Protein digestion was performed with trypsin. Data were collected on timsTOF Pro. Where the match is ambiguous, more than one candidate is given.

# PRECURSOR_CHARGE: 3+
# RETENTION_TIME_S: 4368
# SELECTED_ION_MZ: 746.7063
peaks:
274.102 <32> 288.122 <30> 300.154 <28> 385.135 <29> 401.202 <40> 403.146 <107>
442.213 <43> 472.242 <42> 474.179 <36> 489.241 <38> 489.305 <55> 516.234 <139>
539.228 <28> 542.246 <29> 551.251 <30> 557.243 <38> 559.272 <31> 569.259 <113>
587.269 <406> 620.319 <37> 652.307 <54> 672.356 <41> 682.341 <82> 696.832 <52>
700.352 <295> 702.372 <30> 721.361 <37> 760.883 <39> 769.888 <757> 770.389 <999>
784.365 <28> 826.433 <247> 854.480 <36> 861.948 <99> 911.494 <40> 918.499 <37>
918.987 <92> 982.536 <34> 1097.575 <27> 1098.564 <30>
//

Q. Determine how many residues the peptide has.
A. It has 23 residues.

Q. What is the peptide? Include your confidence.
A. DTGELALPGGMVDAGEHVSAAIK 0.99

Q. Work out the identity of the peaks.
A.
y16²⁺ iso1 770.389
y16²⁺ 769.888
b6 587.269
b7 700.352
y17²⁺ 826.433
b5 516.234
b6-H2O 569.259
b4 403.146
y18²⁺ 861.948
b7-H2O 682.341
y5 489.305
internal-PGGMV 442.213
a7 672.356
internal-TGEL 401.202
y9 911.494
y16-H2O²⁺ 760.883
internal-PGGMVD 557.243
y15²⁺ 721.361
y19²⁺ 918.499
y8 854.480
y10 982.536
b3 274.102
a6 559.272
internal-TGE 288.122
b4-H2O 385.135
internal-GEL 300.154
y11 1097.575

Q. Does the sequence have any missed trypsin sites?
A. No, none.

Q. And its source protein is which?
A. Nudix hydrolase domain-containing protein (EDS130_LOCUS9595, A0A813Y4V3, Adineta ricciae), residues 142 to 164 (shared; other genes: 1).